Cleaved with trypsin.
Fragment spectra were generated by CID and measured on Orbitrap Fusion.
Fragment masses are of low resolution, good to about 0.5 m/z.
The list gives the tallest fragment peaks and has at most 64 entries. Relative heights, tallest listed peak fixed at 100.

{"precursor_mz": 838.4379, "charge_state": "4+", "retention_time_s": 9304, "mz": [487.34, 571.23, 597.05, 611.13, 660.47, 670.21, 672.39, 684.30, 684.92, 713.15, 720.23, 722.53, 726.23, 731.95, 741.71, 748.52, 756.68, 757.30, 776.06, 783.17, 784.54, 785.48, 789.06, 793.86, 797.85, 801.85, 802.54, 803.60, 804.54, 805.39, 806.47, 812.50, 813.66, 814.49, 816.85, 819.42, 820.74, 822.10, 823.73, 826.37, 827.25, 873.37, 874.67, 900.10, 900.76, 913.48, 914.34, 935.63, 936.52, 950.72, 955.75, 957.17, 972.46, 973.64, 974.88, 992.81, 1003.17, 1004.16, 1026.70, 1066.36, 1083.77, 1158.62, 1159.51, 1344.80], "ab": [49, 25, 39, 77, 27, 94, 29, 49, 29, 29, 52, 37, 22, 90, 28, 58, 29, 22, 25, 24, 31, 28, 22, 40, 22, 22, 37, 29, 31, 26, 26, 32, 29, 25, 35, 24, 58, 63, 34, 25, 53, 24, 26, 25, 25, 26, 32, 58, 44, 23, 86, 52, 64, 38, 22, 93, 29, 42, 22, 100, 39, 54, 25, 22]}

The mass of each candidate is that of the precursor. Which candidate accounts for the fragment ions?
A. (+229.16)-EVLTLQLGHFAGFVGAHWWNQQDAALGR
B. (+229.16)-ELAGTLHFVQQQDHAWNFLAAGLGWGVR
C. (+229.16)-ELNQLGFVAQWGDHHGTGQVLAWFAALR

Result: A, (+229.16)-EVLTLQLGHFAGFVGAHWWNQQDAALGR.

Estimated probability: 0.99
Matched peaks:
| m/z | ion |
|---|---|
| 487.34 | y5 |
| 972.46 | y9 |
| 1158.62 | y10 |
| 1344.80 | y11 |
| 741.71 | y12^2 |
| 957.17 | y17^2 |
| 992.81 | y18^2 |
| 1066.36 | y19^2 |
| 776.06 | y21^3 |
| 571.23 | b3 |
| 672.39 | b4 |
| 913.48 | b6 |
| 1026.70 | b7 |
| 1083.77 | b8 |
| 611.13 | b9^2 |
| 720.23 | b11^2 |
| 748.52 | b12^2 |
| 822.10 | b13^2 |
| 900.10 | b15^2 |
| 935.63 | b16^2 |
| 1004.16 | b17^2 |
| 731.95 | b18^3 |
| 874.67 | b21^3 |
| 955.75 | b23^3 |
| 1003.17 | b25^3 |
| 973.64 | y9 M+1 |
| 1159.51 | y10 M+1 |